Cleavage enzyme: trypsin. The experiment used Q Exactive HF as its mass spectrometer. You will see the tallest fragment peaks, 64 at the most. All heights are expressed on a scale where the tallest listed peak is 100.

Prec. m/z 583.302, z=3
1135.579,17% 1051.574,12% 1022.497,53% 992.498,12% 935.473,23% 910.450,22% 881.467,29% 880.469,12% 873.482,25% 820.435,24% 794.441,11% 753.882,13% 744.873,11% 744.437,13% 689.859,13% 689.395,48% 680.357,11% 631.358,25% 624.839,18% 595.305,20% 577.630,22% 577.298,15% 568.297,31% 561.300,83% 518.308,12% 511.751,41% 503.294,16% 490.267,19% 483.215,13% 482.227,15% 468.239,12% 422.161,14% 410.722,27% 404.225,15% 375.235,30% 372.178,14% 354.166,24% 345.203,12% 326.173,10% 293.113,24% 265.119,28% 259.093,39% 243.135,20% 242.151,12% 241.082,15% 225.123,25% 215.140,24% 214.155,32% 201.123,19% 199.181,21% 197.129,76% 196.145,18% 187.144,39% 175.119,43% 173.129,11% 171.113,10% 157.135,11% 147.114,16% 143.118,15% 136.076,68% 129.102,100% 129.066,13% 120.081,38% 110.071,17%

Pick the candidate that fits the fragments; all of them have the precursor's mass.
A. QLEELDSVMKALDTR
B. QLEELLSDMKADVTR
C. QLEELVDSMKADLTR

Candidate B. Number of matched b and y ions: 6 for A, 17 for B and 6 for C.

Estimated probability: 99%
What each peak is: 173.129 internal-LS-CO, 175.119 y1, 201.123 internal-LS, 214.155 a2, 215.140 internal-LE-CO, 225.123 b2-NH3, 241.082 internal-EE-H2O, 242.151 b2, 243.135 internal-LE, 259.093 internal-EE, 345.203 y6 2+, 354.166 b3-NH3, 372.178 internal-LEE, 375.235 y3, 410.722 y7 2+, 468.239 y8 2+, 482.227 b4-H2O, 483.215 b4-NH3, 490.267 y4, 511.751 y9 2+, 561.300 y5, 568.297 y10 2+, 577.298 precursor-H2O 3+, 577.630 precursor-NH3 3+, 595.305 b5-H2O, 624.839 y11 2+, 680.357 y12-H2O 2+, 689.395 y6, 744.873 y13-H2O 2+, 753.882 y13 2+, 820.435 y7, 910.450 b8-H2O, 935.473 y8, 1022.497 y9, 1135.579 y10